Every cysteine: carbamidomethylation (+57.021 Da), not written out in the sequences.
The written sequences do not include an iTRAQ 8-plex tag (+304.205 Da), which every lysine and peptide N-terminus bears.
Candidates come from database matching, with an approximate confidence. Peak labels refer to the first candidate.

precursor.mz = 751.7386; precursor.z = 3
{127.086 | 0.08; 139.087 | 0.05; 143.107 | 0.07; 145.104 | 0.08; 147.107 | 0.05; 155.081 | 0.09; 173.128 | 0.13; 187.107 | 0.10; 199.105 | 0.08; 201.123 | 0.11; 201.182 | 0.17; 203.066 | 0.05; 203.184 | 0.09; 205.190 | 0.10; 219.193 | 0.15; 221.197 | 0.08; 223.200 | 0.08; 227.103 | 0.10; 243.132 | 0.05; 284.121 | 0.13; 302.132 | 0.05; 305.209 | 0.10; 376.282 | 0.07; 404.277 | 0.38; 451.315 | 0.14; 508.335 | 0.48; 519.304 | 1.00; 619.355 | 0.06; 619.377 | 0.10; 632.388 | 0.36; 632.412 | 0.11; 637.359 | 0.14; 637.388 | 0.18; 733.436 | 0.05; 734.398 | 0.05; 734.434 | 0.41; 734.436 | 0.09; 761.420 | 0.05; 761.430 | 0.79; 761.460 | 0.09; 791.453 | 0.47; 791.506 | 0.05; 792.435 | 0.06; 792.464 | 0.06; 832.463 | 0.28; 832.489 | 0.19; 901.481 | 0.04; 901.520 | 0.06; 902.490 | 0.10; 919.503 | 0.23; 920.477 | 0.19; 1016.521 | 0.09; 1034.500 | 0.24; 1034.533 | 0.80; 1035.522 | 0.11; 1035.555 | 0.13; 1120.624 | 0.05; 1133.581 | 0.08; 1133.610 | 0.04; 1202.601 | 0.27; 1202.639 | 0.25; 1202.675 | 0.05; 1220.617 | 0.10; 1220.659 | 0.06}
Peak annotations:
  127.086 int(GP-CO)
  155.081 int(GP)
  173.128 int(SL-CO)
  187.107 int(VS)
  199.105 int(PE-CO)
  201.123 int(SL)
  203.066 int(SD)
  227.103 int(PE)
  243.132 int(IE)
  284.121 int(EGP)
  302.132 int(SDV)
  305.209 intact tag
  376.282 a(1)
  404.277 b(1)
  451.315 y(1)
  508.335 y(2)
  519.304 b(2)
  619.377 y(3)-H2O
  632.388 b(3)
  637.388 y(3)
  733.436 a(4)
  734.434 y(4)
  761.430 b(4)
  791.453 y(5)
  832.463 b(5)
  901.481 b(6)-H2O
  902.490 y(6)-H2O
  919.503 b(6)
  920.477 y(6)
  1016.521 b(7)-H2O
  1034.533 b(7)
  1120.624 y(8)
  1133.610 b(8)
  1202.639 b(9)-H2O
  1202.675 y(9)-NH3
  1220.617 b(9)
Top hit: VDIEASDVSLEGPEGK - 0.99
Modified residues: only the fixed ones; Formula: C83[13C]14H161N23[15N]2O35; Error: -2.6 ppm; Intensity explained: 73%; Backbone bonds with an ion: 15 of 15; Source protein: AHNAK nucleoprotein (AHNAK, A0ABI8ARF9)

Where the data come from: Species of origin: Felis catus. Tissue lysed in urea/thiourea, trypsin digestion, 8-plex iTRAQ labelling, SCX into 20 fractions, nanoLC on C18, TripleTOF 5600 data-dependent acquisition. The peptides come from proteins digested with trypsin. The mass spectrometer used for acquisition was TripleTOF 5600.